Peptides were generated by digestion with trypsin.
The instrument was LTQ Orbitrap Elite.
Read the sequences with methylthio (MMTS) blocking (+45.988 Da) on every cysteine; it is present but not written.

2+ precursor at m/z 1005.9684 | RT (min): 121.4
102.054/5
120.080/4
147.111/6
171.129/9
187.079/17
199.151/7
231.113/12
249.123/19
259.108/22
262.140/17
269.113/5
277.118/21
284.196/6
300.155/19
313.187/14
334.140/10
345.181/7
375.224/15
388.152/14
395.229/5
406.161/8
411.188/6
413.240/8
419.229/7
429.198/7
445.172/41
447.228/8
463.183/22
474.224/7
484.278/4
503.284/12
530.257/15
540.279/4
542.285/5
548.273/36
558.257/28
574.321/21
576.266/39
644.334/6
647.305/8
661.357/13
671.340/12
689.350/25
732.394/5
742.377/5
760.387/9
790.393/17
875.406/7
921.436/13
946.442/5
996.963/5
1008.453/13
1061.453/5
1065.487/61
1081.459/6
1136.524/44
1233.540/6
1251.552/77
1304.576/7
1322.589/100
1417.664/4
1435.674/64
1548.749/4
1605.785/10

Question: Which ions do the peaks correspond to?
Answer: 147.111 (y1 +K), 262.140 (y2 +D), 375.224 (y3 +I), 503.284 (y4 +Q), 574.321 (y5 +A), 790.393 (y7 +TD), 921.436 (y8 +M), 1065.487 (y10 +GS), 1136.524 (y11 +A), 1251.552 (y12 +N[Deamidated]), 1435.674 (y14 +LA), 1548.749 (y15 +L), 1605.785 (y16 +G), 277.118 (b2 +EF), 406.161 (b3 +E), 463.183 (b4 +G), 576.266 (b5 +L), 689.350 (b6 +L), 760.387 (b7 +A), 875.406 (b8 +N[Deamidated]), 1322.589 (b13), 1233.540 (y12-18), 1417.664 (y14-18), 259.108 (b2-18), 388.152 (b3-18), 445.172 (b4-18), 558.257 (b5-18), 671.340 (b6-18), 742.377 (b7-18), 1304.576 (b13-18), 102.054 (a1), 249.123 (a2), 548.273 (a5), 661.357 (a6), 732.394 (a7), 996.963 (parent-18^2), 284.196 (int(GLL)), 300.155 (int(EGL)), 313.187 (int(AQI)), 334.140 (int(FEG)), 413.240 (int(EGLL)), 120.080 (F immonium)

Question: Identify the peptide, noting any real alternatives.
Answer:
- EFEGLLAN[Deamidated]AGSMTDAQIDK	99%

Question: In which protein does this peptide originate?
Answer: DUF148 domain-containing protein (HPBE_LOCUS24191, A0A183GNC2), residues 36 to 54.

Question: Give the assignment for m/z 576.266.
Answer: The peak at m/z 576.266 is assigned to b5, which represents the first 5 residues (EFEGL), charge 1+.

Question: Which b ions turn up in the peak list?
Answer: b2, b3, b4, b5, b6, b7, b8 and b13.

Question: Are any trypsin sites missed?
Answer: No, none.